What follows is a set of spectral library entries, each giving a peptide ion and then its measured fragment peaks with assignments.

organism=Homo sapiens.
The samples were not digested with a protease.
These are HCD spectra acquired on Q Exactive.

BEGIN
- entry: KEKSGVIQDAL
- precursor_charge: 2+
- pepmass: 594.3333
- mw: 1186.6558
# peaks
84.045 : 17 "Imm-E-H2O"
84.081 : 43 "Imm-K-NH3"
86.097 : 100 "Imm-L/I"
101.071 : 22 "Imm-Q"
102.055 : 10 "Imm-E"
104.071 : 31
110.072 : 11
120.081 : 10
122.081 : 19
129.102 : 55
132.102 : 32 "y1"
134.080 : 8
136.075 : 9
147.101 : 6
159.076 : 7
166.053 : 8
173.092 : 12
186.088 : 9
187.071 : 17
189.087 : 10
201.087 : 12
203.139 : 13 "y2"
217.082 : 12
240.134 : 16 "b2-H2O"
242.149 : 17
243.132 : 15
244.093 : 9
258.144 : 7 "b2"
260.159 : 5
292.176 : 42
300.154 : 7 "y3-H2O"
315.130 : 9 "internal QDA"
357.727 : 5
386.237 : 7 "b3"
428.212 : 7 "y4-H2O"
446.222 : 6 "y4"
466.953 : 9
467.282 : 6
481.192 : 6
484.757 : 9 "b9-NH3 2+"
493.269 : 33 "b9 2+"
514.792 : 11
519.786 : 9 "b10-H2O 2+"
520.277 : 7 "b10-NH3 2+"
528.294 : 6
528.782 : 14 "b10 2+"
536.761 : 11
537.263 : 34
538.280 : 5
545.334 : 9
562.293 : 7
576.301 : 6
584.834 : 12
585.343 : 20
585.834 : 17
586.324 : 13
612.401 : 6
629.363 : 13 "b6"
742.448 : 15 "b7"
870.512 : 14 "b8"
928.482 : 9
930.511 : 5 "y9"
985.532 : 9 "b9"
1056.558 : 7 "b10"
END
ID confidence: 0.99

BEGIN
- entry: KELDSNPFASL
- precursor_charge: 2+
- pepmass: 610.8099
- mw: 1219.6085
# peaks
86.097 : 99 "Imm-L/I"
89.060 : 19
101.071 : 9
101.108 : 5 "a1"
102.055 : 7 "Imm-E"
104.071 : 9
115.087 : 6
120.081 : 27 "Imm-F"
122.081 : 10
129.102 : 100
131.070 : 7
132.102 : 49 "y1"
133.086 : 21
136.076 : 16
147.102 : 17
159.077 : 20 "internal AS"
166.086 : 5
173.128 : 18
177.113 : 6
197.165 : 6
201.124 : 13 "y2-H2O"
217.134 : 13 "internal PF-CO"
219.134 : 87 "y2"
229.118 : 8 "internal LD"
240.134 : 26 "b2-H2O"
243.133 : 6 "internal EL"
245.129 : 7 "internal PF"
245.186 : 15
258.145 : 7 "b2"
265.118 : 7
272.161 : 9 "y3-H2O"
275.124 : 5
290.170 : 6 "y3"
316.166 : 7 "internal PFA"
371.228 : 6 "b3"
373.280 : 10
392.695 : 23 "b7 2+"
443.719 : 10
452.232 : 14
466.233 : 6 "b8 2+"
486.256 : 6 "b4"
501.747 : 6 "b9 2+"
530.315 : 9
534.294 : 12 "y5"
535.305 : 13
544.312 : 18
544.813 : 18
601.351 : 7
601.846 : 7
604.287 : 7
605.291 : 7
652.292 : 7
670.304 : 14 "b6-NH3"
687.330 : 85 "b6"
718.376 : 15
830.471 : 5
846.434 : 21
848.419 : 7
931.453 : 24 "b8"
959.514 : 6
974.524 : 15
1002.490 : 40 "b9"
1071.510 : 7 "b10-H2O"
1089.524 : 9 "b10"
END
ID confidence: 0.99

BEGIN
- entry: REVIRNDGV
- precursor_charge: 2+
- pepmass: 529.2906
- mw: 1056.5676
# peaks
84.045 : 4 "Imm-E-H2O"
84.081 : 28
86.097 : 23 "Imm-L/I"
101.071 : 4
102.055 : 7 "Imm-E"
104.071 : 11
110.072 : 25
112.087 : 4 "Imm-R-NH3"
118.086 : 5 "y1"
122.081 : 11
129.102 : 38
132.101 : 6
132.321 : 6
146.060 : 5
157.108 : 7
173.092 : 21
175.107 : 4 "y2"
189.087 : 8
201.087 : 8
201.124 : 6
214.143 : 6
217.081 : 9
240.135 : 5
246.181 : 5
267.108 : 4
286.151 : 6 "b2"
288.119 : 11
327.706 : 6 "b5 2+"
384.724 : 5 "b6 2+"
385.220 : 5 "b3"
393.733 : 6
404.189 : 5
408.239 : 4
419.732 : 8
428.736 : 10
433.728 : 7 "b7-NH3 2+"
442.241 : 100 "b7 2+"
449.233 : 4
454.718 : 4
463.232 : 6
464.737 : 5
469.755 : 11
471.238 : 7
476.275 : 4
479.757 : 89
485.279 : 8
487.739 : 4
497.259 : 5
498.307 : 8 "b4"
499.766 : 5
511.249 : 5
512.270 : 6
519.744 : 6
520.284 : 9 "prec-H2O 2+"
520.779 : 62 "prec-NH3 2+"
641.337 : 9
673.352 : 10 "y6"
767.326 : 5
769.429 : 9
772.430 : 5 "y7"
810.407 : 7
866.434 : 6
901.469 : 8 "y8"
998.528 : 9
END
ID confidence: 0.99

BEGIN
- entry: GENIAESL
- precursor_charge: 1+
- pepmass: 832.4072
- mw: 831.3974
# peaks
70.066 : 25
72.081 : 26
73.066 : 44
74.061 : 6
75.045 : 25
84.045 : 7 "Imm-E-H2O"
84.081 : 18
86.097 : 63 "Imm-L/I"
87.056 : 17 "Imm-N"
89.060 : 10
97.072 : 9
102.055 : 12 "Imm-E"
103.040 : 7
104.071 : 7
110.072 : 12
113.060 : 8
120.081 : 12
122.081 : 11
129.102 : 38
131.070 : 24
132.102 : 15 "y1"
136.076 : 9
147.102 : 100
149.081 : 13
166.086 : 7
173.092 : 7
187.071 : 13 "b2"
199.108 : 11
200.139 : 15
201.088 : 13
201.123 : 8 "y2-H2O"
203.128 : 10
217.083 : 12
219.134 : 11 "y2"
228.135 : 10
229.119 : 6
233.150 : 9
240.134 : 7
243.134 : 10
244.093 : 6
273.120 : 7 "a3"
299.171 : 9 "internal NIA"
301.114 : 63 "b3"
330.202 : 34
369.178 : 10
372.152 : 8
383.191 : 6
386.203 : 35 "a4"
401.201 : 9 "y4-H2O"
403.144 : 13
414.198 : 26 "b4"
439.101 : 6
440.213 : 18
457.113 : 7
457.241 : 13 "a5"
468.206 : 12 "b5-NH3"
485.236 : 18 "b5"
498.220 : 7
516.234 : 7
538.827 : 10
569.258 : 9
586.284 : 8 "a6"
597.254 : 8 "b6-NH3"
614.278 : 19 "b6"
END
ID confidence: 0.95